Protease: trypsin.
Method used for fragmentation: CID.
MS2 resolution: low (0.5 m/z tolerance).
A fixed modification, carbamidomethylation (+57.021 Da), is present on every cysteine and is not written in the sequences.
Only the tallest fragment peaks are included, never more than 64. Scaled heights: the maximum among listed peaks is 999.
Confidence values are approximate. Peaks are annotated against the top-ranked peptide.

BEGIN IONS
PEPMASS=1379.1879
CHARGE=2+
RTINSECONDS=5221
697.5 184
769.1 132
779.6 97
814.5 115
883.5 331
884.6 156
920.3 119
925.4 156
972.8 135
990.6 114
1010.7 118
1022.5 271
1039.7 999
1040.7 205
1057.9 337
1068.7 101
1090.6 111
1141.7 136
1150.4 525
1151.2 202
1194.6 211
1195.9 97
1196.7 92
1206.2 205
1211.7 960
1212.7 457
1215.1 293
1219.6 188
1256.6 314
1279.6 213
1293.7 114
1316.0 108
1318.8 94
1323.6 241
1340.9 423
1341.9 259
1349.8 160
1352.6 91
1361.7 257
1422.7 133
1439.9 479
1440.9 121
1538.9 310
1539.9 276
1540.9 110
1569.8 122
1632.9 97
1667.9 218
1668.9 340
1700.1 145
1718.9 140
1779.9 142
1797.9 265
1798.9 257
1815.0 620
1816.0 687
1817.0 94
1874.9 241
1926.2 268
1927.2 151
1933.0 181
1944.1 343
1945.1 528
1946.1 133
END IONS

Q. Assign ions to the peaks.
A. 883.5: y9, 1039.7: y10 +R, 1211.7: y12 +GD, 1340.9: y13 +E, 1439.9: y14 +V, 1538.9: y15 +V, 1667.9: y16 +E, 1815.0: y17 +F, 1944.1: y18 +E, 972.8: y18++, 1057.9: y20++ +AV, 814.5: b8, 1090.6: b10 +EF, 1219.6: b11 +E, 1318.8: b12 +V, 1718.9: b16, 1874.9: b17 +R, 1256.6: b24++, 1194.6: y12-NH3, 925.4: b9-H2O, 1150.4: y22++ or b22++, 884.6: y9 iso1, 1040.7: y10 iso1, 1212.7: y12 iso1, 1341.9: y13 iso1, 1440.9: y14 iso1, 1539.9: y15 iso1, 1816.0: y17 iso1

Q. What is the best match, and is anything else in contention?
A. SLEEGQAVEFEVVEGDRGPQAANVVK
Certainty: almost certain
Runners-up: none